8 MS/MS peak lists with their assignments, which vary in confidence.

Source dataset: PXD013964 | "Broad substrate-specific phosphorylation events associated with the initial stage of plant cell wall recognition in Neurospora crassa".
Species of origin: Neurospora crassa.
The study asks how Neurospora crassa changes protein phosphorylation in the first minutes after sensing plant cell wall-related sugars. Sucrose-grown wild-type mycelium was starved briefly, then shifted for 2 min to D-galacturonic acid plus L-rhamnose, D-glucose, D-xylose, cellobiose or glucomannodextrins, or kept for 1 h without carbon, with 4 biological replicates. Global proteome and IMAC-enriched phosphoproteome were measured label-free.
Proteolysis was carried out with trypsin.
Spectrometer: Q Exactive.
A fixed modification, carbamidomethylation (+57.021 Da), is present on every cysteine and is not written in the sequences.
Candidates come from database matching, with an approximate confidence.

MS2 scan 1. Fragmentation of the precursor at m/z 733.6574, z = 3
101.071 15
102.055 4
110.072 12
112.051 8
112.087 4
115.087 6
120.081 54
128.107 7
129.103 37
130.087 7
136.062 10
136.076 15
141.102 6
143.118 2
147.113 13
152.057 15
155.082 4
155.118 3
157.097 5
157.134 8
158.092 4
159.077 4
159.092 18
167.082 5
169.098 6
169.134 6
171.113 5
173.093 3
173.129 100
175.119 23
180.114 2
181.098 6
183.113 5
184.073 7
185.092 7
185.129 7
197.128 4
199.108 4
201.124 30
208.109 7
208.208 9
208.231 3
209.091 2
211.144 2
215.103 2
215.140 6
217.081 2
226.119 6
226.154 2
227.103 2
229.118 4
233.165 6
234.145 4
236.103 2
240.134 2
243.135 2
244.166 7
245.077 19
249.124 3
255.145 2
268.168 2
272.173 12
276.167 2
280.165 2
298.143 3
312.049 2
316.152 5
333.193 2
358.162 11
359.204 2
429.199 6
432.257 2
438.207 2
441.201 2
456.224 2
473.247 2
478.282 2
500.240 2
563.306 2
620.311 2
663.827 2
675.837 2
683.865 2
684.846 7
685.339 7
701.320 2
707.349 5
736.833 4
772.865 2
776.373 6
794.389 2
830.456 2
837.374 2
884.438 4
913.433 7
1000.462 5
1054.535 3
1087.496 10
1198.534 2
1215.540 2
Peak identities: 175.119 is y1, 272.173 is y2, 359.204 is y3, 473.247 is y4, 620.311 is y5, 707.349 is y6, 201.124 is b2, 316.152 is b3, 158.092 is y1-NH3, 255.145 is y2-NH3, 456.224 is y4-NH3, 776.373 is y7-H3PO4, 913.433 is y8-H3PO4, 1000.462 is y9-H3PO4, 1087.496 is y10-H3PO4, 701.320 is y12-H3PO4²⁺, 736.833 is y13-H3PO4²⁺, 183.113 is b2-H2O, 298.143 is b3-H2O, 173.129 is a2, 157.097 is int SP-CO, 157.134 is int LA-CO, 167.082 is int SP-H2O, 185.092 is int SP, 185.129 is int LA, 215.103 is int VD, 215.140 is int EL-CO, 217.081 is int DE-CO, 243.135 is int EL, 245.077 is int DE, 358.162 is int DEL, 429.199 is int DELA, 101.071 is imm. Q, 102.055 is imm. E, 110.072 is imm. H, 112.087 is imm. R-NH3, 120.081 is imm. F, 159.092 is imm. W
Plausible peptides: {"TVDELAAWQSSHS(+79.97)SFNSPR": 0.70, "TVDELAAWQSS(+79.97)HSSFNSPR": 0.20}
The fragments leave the site open.

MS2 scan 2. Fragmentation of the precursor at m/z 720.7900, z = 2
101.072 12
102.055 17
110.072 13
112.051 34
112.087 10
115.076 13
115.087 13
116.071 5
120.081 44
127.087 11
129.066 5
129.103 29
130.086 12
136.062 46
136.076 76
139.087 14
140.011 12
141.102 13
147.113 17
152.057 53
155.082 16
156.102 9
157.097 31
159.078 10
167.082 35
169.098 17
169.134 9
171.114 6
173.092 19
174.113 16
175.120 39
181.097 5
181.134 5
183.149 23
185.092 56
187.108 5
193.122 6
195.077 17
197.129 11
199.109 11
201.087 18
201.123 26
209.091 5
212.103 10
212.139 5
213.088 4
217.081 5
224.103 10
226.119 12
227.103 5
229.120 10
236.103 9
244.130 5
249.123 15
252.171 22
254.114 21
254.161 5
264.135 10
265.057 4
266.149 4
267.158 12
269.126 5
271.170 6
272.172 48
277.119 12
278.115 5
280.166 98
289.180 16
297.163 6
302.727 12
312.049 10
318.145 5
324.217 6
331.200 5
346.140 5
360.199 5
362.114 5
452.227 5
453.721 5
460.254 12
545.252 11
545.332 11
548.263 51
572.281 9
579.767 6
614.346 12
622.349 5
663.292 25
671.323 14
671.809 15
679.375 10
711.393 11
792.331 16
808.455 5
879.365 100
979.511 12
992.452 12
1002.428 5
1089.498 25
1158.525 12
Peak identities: 175.120 is y1, 360.199 is y4, 548.263 is y6, 663.292 is y7, 792.331 is y8, 879.365 is y9, 992.452 is y10, 1089.498 is y11, 545.252 is y11²⁺, 185.092 is b2, 1158.525 is y12-H3PO4, 579.767 is y12-H3PO4²⁺, 167.082 is b2-H2O, 254.114 is b3-H3PO4, 157.097 is a2, 671.809 is parent-H3PO4²⁺, 362.114 is int PS(+79.97)P, 102.055 is imm. E, 112.087 is imm. R-NH3
Plausible peptides: {"SPS(+79.97)PLSEDGMGGAR": 0.85}
Cleavages seen: 9 of 13

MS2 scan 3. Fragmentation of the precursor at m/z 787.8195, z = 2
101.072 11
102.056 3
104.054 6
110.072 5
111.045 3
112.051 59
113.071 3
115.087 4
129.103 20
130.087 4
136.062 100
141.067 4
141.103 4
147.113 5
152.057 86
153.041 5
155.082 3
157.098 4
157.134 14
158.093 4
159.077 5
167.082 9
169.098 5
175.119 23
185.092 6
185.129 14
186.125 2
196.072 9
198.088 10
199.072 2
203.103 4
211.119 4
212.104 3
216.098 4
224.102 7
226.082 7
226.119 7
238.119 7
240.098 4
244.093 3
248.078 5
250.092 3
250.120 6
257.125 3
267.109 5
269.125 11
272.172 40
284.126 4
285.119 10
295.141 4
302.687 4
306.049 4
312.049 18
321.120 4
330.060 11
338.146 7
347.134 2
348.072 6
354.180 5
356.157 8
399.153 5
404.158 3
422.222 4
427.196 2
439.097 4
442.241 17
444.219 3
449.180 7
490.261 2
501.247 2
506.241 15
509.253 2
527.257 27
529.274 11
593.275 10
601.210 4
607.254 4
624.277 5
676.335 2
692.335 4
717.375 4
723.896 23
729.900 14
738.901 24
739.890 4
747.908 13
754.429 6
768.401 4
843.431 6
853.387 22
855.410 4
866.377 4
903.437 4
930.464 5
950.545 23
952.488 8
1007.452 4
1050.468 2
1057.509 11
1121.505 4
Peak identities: 175.119 is y1, 506.241 is y4, 593.275 is y5, 853.387 is y7, 427.196 is y7²⁺, 1121.505 is y10, 159.077 is b2, 158.093 is y1-NH3, 442.241 is y4-CH4SO, 529.274 is y5-CH4SO, 692.335 is y6-CH4SO, 903.437 is y8-CH4SO, 1057.509 is y10-CH4SO, 141.067 is b2-H2O, 269.125 is b3-H2O, 356.157 is b4-H3PO4, 624.277 is b7-H3PO4, 101.072 is imm. Q, 104.054 is imm. M
Plausible peptides: {"ASQS(+79.97)PGNPYSPSM(+15.99)R": 0.90}
Cleavages seen: 6 of 13

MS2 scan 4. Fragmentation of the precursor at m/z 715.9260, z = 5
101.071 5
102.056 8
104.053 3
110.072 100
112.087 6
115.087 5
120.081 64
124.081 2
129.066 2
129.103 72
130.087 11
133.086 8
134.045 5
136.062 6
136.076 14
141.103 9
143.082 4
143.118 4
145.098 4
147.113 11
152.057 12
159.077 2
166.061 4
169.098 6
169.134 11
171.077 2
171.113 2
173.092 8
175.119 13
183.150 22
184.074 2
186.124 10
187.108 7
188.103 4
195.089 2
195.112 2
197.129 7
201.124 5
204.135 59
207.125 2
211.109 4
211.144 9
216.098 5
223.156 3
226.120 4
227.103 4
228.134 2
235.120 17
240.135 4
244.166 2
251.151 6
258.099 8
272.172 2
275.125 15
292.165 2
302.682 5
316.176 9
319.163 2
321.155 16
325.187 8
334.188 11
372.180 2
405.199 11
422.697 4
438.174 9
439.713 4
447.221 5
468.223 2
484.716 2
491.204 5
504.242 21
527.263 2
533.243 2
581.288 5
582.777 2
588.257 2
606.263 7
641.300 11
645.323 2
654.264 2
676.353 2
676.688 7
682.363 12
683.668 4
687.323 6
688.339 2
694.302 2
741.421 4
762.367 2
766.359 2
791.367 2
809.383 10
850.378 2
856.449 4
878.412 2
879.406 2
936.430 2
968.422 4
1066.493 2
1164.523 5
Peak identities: 147.113 is y1, 204.135 is y2, 319.163 is y3, 878.412 is y8, 439.713 is y8²⁺, 159.077 is b2, 129.103 is y1-H2O, 130.087 is y1-NH3, 186.124 is y2-H2O, 187.108 is y2-NH3, 240.135 is b3-H2O, 762.367 is b7-NH3, 102.056 is imm. E, 104.053 is imm. M, 112.087 is imm. R-NH3, 120.081 is imm. F
Plausible peptides: {"TGVM(+15.99)RFASFRPTPRGM(+15.99)FETT(+79.97)EWSLETEDGK": 0.15, "TGVM(+15.99)RFASFRPT(+79.97)PRGM(+15.99)FETTEWSLETEDGK": 0.10, "TGVM(+15.99)RFASFRPTPRGM(+15.99)FET(+79.97)TEWSLETEDGK": 0.10, "TGVM(+15.99)RFAS(+79.97)FRPTPRGM(+15.99)FETTEWSLETEDGK": 0.10}
The fragments leave the site open.

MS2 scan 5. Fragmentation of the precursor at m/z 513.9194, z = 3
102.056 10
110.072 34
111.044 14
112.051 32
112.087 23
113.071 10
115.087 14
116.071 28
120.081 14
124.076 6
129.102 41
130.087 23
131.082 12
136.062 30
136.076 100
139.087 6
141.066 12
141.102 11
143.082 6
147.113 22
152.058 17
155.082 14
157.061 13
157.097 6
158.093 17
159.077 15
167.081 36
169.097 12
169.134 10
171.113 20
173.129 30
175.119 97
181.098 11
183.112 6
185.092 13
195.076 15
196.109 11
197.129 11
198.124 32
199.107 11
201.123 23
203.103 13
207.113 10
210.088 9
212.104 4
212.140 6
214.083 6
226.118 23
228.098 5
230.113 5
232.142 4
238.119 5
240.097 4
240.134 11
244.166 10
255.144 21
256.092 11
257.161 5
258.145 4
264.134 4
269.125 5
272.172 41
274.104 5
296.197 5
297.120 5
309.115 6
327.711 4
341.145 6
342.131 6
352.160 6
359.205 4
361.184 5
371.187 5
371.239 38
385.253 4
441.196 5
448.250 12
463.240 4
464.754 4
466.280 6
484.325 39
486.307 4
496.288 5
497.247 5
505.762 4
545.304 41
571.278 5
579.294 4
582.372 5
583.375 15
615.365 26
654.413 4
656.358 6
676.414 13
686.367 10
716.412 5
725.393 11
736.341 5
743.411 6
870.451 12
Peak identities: 175.119 is y1, 448.250 is y4, 545.304 is y5, 743.411 is y7, 201.123 is b2, 158.093 is y1-NH3, 725.393 is y7-H2O, 183.112 is b2-H2O, 296.197 is b3-H2O, 173.129 is a2, 112.087 is imm. R-NH3
Plausible peptides: {"LSLAS(+79.97)STGPTPTTAR": 0.30, "LSLASS(+79.97)TGPTPTTAR": 0.30, "LSLASST(+79.97)GPTPTTAR": 0.20}
The fragments leave the site open.

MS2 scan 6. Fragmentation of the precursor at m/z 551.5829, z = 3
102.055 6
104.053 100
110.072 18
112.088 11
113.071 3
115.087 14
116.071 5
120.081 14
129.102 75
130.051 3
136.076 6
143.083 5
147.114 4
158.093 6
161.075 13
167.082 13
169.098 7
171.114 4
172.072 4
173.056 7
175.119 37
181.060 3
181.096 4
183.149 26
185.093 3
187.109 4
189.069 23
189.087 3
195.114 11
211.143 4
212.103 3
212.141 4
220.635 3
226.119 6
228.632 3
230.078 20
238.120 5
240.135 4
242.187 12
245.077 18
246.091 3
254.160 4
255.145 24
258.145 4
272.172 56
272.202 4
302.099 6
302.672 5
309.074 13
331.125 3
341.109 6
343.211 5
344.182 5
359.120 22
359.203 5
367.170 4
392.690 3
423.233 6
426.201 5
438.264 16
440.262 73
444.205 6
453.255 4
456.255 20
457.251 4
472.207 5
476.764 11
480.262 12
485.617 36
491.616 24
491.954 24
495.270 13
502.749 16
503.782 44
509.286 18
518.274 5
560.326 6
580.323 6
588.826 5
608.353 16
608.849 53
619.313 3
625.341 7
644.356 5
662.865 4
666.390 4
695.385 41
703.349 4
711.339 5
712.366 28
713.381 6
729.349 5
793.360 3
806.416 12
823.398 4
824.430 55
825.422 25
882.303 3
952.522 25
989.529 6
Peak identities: 175.119 is y1, 272.172 is y2, 343.211 is y3, 440.262 is y4, 220.635 is y4²⁺, 793.360 is y7, 189.069 is b2, 246.091 is b3, 158.093 is y1-NH3, 254.160 is y2-H2O, 255.145 is y2-NH3, 423.233 is y4-NH3, 509.286 is y5-H3PO4, 608.353 is y6-H3PO4, 695.385 is y7-H3PO4, 824.430 is y8-H3PO4, 952.522 is y9-H3PO4, 476.764 is y9-H3PO4²⁺, 712.366 is y14-H3PO4²⁺, 161.075 is a2, 169.098 is int PA, 173.056 is int GD, 187.109 is int SV, 230.078 is int GGD, 240.135 is int KE-H2O, 242.187 is int LK, 245.077 is int DE, 258.145 is int KE, 302.099 is int GDE, 359.120 is int GGDE, 102.055 is imm. E, 104.053 is imm. M, 112.088 is imm. R-NH3
Plausible peptides: {"MGGDELKESVS(+79.97)PAPR": 0.95}
Cleavages seen: 7 of 14

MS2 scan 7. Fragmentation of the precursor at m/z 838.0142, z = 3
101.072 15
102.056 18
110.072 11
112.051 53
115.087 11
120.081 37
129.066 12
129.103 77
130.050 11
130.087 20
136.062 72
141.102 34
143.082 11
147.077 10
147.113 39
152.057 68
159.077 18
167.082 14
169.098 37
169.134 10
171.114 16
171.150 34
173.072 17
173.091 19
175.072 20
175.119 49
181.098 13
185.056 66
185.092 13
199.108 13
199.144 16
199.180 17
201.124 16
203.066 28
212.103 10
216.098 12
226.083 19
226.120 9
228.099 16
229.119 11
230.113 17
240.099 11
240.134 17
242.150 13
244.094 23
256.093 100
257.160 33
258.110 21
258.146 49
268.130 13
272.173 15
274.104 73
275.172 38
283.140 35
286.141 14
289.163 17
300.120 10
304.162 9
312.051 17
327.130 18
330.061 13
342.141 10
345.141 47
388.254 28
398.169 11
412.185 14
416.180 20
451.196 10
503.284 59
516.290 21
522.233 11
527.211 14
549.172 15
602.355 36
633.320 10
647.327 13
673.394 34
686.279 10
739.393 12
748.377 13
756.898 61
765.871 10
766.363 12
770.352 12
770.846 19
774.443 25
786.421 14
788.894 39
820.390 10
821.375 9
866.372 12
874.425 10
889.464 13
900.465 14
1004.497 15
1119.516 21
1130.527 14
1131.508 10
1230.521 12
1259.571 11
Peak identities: 147.113 is y1, 275.172 is y2, 388.254 is y3, 503.284 is y4, 602.355 is y5, 673.394 is y6, 774.443 is y7, 889.464 is y8, 1004.497 is y9, 1119.516 is y10, 203.066 is b2, 274.104 is b3, 345.141 is b4, 416.180 is b5, 129.103 is y1-H2O, 130.087 is y1-NH3, 257.160 is y2-H2O, 258.146 is y2-NH3, 185.056 is b2-H2O, 256.093 is b3-H2O, 327.130 is b4-H2O, 398.169 is b5-H2O, 686.279 is b8-H3PO4, 175.072 is a2, 212.103 is int SAA-H2O, 230.113 is int SAA, 283.140 is int PAN, 286.141 is int AVD, 412.185 is int PANE, 527.211 is int PANED, 101.072 is imm. Q, 102.056 is imm. E
Plausible peptides: {"DSAAASNS(+79.97)PTPANEDDDTAVDIQK": 0.60, "DSAAASNSPT(+79.97)PANEDDDTAVDIQK": 0.35}
The fragments leave the site open.

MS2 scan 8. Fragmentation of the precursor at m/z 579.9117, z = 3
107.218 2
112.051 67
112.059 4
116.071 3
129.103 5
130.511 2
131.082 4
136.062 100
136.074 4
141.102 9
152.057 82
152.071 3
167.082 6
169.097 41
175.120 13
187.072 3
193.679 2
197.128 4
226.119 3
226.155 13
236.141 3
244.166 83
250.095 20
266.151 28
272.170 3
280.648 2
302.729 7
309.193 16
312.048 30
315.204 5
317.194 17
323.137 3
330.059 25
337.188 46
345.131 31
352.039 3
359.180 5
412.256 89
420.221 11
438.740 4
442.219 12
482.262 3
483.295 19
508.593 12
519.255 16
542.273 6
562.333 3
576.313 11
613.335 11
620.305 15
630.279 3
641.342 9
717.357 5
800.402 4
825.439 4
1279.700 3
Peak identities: 175.120 is y1, 317.194 is y3, 519.255 is y5, 620.305 is y6, 717.357 is y7, 359.180 is y7²⁺, 800.402 is y8-H3PO4, 542.273 is b6-H3PO4, 641.342 is b7-H3PO4
Plausible peptides: {"S(+79.97)ASRASVTT(+79.97)PTSDAAR": 0.25, "SASRAS(+79.97)VTT(+79.97)PTSDAAR": 0.15, "S(+79.97)ASRASVT(+79.97)TPTSDAAR": 0.15, "SAS(+79.97)RASVTT(+79.97)PTSDAAR": 0.10}
The fragments leave the site open.